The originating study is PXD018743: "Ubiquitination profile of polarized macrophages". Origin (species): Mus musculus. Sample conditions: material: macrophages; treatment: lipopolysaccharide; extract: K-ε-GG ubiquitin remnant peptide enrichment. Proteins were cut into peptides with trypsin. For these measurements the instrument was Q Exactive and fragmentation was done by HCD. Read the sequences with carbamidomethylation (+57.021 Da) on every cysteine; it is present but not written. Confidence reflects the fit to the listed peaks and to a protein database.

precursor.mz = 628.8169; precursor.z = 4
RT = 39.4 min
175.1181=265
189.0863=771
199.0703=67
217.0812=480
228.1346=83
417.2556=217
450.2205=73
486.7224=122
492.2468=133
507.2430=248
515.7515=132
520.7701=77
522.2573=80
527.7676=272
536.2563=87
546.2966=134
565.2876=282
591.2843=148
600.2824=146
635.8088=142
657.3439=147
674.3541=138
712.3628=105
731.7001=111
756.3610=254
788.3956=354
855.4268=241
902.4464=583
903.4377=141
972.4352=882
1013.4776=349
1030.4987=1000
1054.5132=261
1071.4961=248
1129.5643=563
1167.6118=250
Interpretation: SESVRPSGDGVQALVQNNQEK[GG]R (99%)
Formula: C101H170N36O39 | Precursor error: -1.6 ppm | Explained intensity: 80% | Bonds covered: 13 of 21 | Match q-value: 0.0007 | Taxon: Mus musculus | Observed mass: 2511.238 Da | Cleavage: one end was not made by the enzyme | Order not fixed by the main ion series: S1-E2, S3-G10
Peaks accounted for: y_1 = 175.1181; y_2 = 417.2556; y_3 = 546.2966; y_4 = 674.3541; y_5 = 788.3956; y_6 = 902.4464; y_7 = 1030.4987; y_7++ = 515.7515; y_8 = 1129.5643; y_8++ = 565.2876; y_10++ = 657.3439; b_2 = 217.0812; b_10 = 972.4352; b_10++ = 486.7224; b_11 = 1071.4961; b_11++ = 536.2563; b_12++ = 600.2824; b_13++ = 635.8088; y_7-NH3 = 1013.4776; y_7-NH3++ = 507.2430; y_11-H2O++ = 712.3628; b_2-H2O = 199.0703; b_12-H2O++ = 591.2843; a_2 = 189.0863; int(VQ) = 228.1346